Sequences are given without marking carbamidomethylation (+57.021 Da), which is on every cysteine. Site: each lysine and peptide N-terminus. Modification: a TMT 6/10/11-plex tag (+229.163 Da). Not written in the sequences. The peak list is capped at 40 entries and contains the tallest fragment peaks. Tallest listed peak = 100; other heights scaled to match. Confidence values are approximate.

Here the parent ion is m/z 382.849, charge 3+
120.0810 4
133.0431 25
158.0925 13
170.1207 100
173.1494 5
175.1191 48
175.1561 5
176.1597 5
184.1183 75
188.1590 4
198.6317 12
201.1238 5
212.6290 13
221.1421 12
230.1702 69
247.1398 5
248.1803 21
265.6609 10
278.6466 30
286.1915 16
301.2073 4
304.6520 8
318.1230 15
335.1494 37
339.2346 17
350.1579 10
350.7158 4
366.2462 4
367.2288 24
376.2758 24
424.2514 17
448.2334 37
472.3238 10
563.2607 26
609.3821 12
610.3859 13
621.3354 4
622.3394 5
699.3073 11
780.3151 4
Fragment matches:
| m/z | ion |
|---|---|
| 175.1191 | y1+ |
| 335.1494 | y2+ |
| 448.2334 | y3+ |
| 563.2607 | y4+ |
| 780.3151 | y6+ |
| 367.2288 | b1+ |
| 184.1183 | b1++ |
| 424.2514 | b2+ |
| 212.6290 | b2++ |
| 699.3073 | b4+ |
| 350.1579 | b4++ |
| 158.0925 | y1-NH3+ |
| 318.1230 | y2-NH3+ |
| 339.2346 | a1+ |
| 133.0431 | immonium C(cam) |
| 230.1702 | cleaved tag |
ID: HGCDICR
Reliability: high
Not ruled out: none
Formula: C42[13C]4H76N15[15N]O14S2; Calculated mass: 1145.5273 Da; Bond coverage: 6 of 6; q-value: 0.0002; Taxon: Homo sapiens; Order taken from the database: none

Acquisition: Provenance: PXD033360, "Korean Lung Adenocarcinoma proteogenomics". Sample from Homo sapiens. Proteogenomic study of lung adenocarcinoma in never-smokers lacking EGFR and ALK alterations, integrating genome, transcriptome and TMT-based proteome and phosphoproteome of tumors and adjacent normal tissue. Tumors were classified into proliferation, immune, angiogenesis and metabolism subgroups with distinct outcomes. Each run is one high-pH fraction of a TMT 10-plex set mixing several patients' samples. Conditions of this sample: material: lung tissue; clinical group: never-smoker lung adenocarcinoma without EGFR or ALK alteration; extract: tryptic peptides, high-pH reversed-phase fraction, global proteome; fraction: 17. Protease for the digest: trypsin. The spectra come from Q Exactive, and fragmentation was by HCD.